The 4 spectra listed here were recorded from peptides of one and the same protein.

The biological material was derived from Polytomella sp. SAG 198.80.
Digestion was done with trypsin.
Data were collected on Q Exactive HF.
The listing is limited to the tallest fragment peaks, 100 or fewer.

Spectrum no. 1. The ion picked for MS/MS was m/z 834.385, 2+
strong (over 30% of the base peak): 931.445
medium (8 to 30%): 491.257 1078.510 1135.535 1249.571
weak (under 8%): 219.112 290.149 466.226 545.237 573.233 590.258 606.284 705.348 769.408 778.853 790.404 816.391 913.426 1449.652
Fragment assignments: 219.112 b2, 290.149 b3, 466.226 y9^2+, 491.257 y5, 573.233 b6-NH3, 590.258 b6, 606.284 y6, 705.348 y7, 816.391 y8-H2O, 913.426 y9-H2O, 931.445 y9, 1078.510 y10, 1135.535 y11, 1249.571 y12, 1449.652 y14
Assignment: FAAENGFPEVDASTGR (prob. 0.99)

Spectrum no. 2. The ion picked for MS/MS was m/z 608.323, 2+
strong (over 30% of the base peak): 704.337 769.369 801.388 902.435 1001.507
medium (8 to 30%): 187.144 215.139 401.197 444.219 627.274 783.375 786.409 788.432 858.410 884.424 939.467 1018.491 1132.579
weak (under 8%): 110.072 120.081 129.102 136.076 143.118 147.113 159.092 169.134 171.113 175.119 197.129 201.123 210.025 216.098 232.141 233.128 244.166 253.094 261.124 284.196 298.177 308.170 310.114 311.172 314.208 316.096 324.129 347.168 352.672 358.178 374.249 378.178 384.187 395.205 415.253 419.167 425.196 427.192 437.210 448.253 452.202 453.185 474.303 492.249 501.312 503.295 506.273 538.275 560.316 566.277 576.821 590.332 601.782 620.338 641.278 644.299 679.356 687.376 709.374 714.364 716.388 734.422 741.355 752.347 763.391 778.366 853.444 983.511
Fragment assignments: 136.076 imm(Y), 175.119 y1, 187.144 a2, 197.129 b2-H2O, 201.123 int(VT), 215.139 b2, 233.128 int(PY-CO), 261.124 int(PY), 298.177 int(VTP), 314.208 b3, 347.168 y3, 352.672 y6^2+, 358.178 int(PPY), 401.197 y7^2+, 415.253 b4, 427.192 y4-NH3, 444.219 y4, 492.249 y9-H2O^2+, 627.274 int(PPYPGD), 704.337 y6, 783.375 y7-H2O, 801.388 y7, 884.424 y8-H2O, 902.435 y8, 1001.507 y9
Assignment: TLVTPPYPGDR (prob. 0.99)

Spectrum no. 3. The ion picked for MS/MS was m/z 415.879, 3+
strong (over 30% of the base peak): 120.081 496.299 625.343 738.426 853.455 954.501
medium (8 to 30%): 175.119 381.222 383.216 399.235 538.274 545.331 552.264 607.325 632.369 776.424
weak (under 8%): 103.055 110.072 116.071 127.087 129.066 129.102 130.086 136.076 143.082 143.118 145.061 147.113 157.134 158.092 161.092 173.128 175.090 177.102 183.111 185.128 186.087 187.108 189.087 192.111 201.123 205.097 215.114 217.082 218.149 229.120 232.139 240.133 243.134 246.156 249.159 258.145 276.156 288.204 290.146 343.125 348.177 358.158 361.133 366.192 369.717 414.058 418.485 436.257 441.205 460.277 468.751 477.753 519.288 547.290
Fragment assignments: 110.072 imm(H), 120.081 imm(F), 145.061 int(GS), 158.092 y1-NH3, 161.092 int(ST-CO), 175.119 y1, 177.102 a2, 189.087 int(ST), 192.111 y3^2+, 201.123 int(DL-CO), 205.097 b2, 217.082 int(TD), 229.120 int(DL), 243.134 int(LE), 246.156 y2, 361.133 int(GSTD), 366.192 y3-NH3, 369.717 y6^2+, 383.216 y3, 468.751 y8-H2O^2+, 477.753 y8^2+, 496.299 y4, 607.325 y5-H2O, 625.343 y5, 738.426 y6, 853.455 y7, 954.501 y8
Assignment: FGSTDLELHAR (prob. 0.99)

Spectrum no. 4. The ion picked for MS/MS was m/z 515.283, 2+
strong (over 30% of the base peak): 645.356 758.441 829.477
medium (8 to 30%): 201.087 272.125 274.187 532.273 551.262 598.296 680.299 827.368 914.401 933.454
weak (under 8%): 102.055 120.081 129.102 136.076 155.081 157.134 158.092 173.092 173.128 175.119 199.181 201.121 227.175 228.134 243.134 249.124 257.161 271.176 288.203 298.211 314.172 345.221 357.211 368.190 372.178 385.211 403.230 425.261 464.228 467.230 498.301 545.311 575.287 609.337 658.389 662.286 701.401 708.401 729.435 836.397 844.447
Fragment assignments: 102.055 imm(E), 158.092 y1-NH3, 173.092 a2, 175.119 y1, 199.181 int(LL-CO), 201.087 b2, 227.175 int(LL), 243.134 int(LE), 257.161 y2-NH3, 272.125 b3, 274.187 y2, 298.211 int(ALL), 314.172 int(EAL), 357.211 a4, 372.178 int(LEE), 385.211 b4, 403.230 y3, 532.273 y4, 645.356 y5, 758.441 y6, 829.477 y7
Assignment: AEALLEEVR (prob. 0.99)

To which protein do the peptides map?
oligopeptidase A (PPAR00522_LOCUS4570, A0A7S0UST3, Polytomella parva).

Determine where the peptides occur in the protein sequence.
AEALLEEVR (380-388), FAAENGFPEVDASTGR (405-420), FGSTDLELHAR (652-662), TLVTPPYPGDR (695-705).

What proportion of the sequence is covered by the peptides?
47/800 residues (6%).